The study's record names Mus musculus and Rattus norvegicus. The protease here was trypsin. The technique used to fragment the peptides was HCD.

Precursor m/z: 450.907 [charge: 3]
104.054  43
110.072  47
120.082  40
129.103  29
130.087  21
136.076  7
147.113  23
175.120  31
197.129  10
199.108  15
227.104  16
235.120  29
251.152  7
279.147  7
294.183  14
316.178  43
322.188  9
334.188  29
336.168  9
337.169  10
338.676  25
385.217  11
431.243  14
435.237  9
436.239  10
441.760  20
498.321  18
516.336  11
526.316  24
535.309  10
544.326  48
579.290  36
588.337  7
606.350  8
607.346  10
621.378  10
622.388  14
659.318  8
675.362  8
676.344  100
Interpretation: HPVPLMPEFQR, high, 99%
PTMs: none
Molecular formula: C62H95N17O15S
Share of listed intensity explained: 69%
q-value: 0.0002
Neutral mass: 1349.699 Da
Residues whose order the peaks leave open: H1-P2, E8-Q10
Ion assignments: imm(M) = 104.054 | imm(H) = 110.072 | imm(F) = 120.082 | y1 = 175.120 | int. PV = 197.129 | int. PE-CO = 199.108 | int. PE = 227.104 | b2 = 235.120 | int. PVP = 294.183 | b3-H2O = 316.178 | b3 = 334.188 | y5^2 = 338.676 | b4 = 431.243 | b5-H2O = 526.316 | b5 = 544.326 | y4 = 579.290 | y5-NH3 = 659.318 | b6 = 675.362 | y5 = 676.344